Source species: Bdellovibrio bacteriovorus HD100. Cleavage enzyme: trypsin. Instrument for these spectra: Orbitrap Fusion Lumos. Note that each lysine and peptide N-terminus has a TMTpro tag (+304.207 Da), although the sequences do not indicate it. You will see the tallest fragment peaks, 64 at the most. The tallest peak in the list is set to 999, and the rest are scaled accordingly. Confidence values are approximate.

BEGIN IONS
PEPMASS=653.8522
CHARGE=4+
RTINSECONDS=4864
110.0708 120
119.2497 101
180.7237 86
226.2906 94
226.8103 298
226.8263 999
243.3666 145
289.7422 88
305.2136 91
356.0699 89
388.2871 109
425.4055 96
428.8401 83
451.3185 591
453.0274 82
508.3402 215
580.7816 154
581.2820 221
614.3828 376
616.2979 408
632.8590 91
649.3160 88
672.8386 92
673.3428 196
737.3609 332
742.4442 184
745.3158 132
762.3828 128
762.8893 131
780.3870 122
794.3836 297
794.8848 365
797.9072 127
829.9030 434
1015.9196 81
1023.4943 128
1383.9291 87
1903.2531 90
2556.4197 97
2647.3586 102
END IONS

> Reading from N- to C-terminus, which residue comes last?
K (lysine).

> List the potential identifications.
M[Oxidation]EELEAHAIENAIVQYK, 99%

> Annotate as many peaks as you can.
imm. H = 110.0708, tag ion = 305.2136, y1 = 451.3185, b7^2 = 580.7816, b7^2 iso1 = 581.2820, y2 = 614.3828, b8^2 = 616.2979, b9^2 = 672.8386, b10^2 = 737.3609, y3 = 742.4442, b11^2 = 794.3836, b11^2 iso1 = 794.8848, b12^2 = 829.9030, b6 = 1023.4943

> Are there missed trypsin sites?
Missed cleavages: none.